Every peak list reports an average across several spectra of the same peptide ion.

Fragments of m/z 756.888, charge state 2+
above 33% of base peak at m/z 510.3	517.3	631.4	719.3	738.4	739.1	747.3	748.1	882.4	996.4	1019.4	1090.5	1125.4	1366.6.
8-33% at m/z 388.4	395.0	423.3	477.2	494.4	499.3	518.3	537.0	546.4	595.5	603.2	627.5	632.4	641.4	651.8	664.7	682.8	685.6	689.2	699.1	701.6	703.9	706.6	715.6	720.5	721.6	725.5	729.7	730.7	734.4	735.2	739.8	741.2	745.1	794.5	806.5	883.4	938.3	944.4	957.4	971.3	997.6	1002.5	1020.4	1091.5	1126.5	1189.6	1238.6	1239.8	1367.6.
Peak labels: 423.3 -> b4 | 477.2 -> b5-17 | 494.4 -> b5 | 499.3 -> y4-18 | 510.3 -> y8(2+) | 517.3 -> y4 | 518.3 -> y4+i | 595.5 -> y10(2+) | 631.4 -> b6 | 651.8 -> y11(2+) | 701.6 -> y12(2+) | 719.3 -> y6 | 748.1 -> precursor-18(2+) | 794.5 -> b7 | 882.4 -> y7 | 883.4 -> y7+i | 996.4 -> b9 | 997.6 -> b9+i | 1019.4 -> y8 | 1020.4 -> y8+i | 1090.5 -> y9 | 1091.5 -> y9+i | 1125.4 -> b10 | 1126.5 -> b10+i | 1189.6 -> y10 | 1238.6 -> b11 | 1366.6 -> b12 | 1367.6 -> b12+i
Call: Q[Gln->pyro-Glu]VIVAHYSDEIQK
Chance of being right: 0.99
Chemical formula: C68H105N17O22; Calculated monoisotopic mass: 1511.7620 Da; Bond coverage: 11 of 12; Source protein: Long-chain-fatty-acid--CoA ligase 2 (lcf2, Q9P7D7); Species: Schizosaccharomyces pombe

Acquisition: The sample under study is from Schizosaccharomyces pombe. Fragmentation | CID. Expect fragment mass errors of up to 0.5 m/z.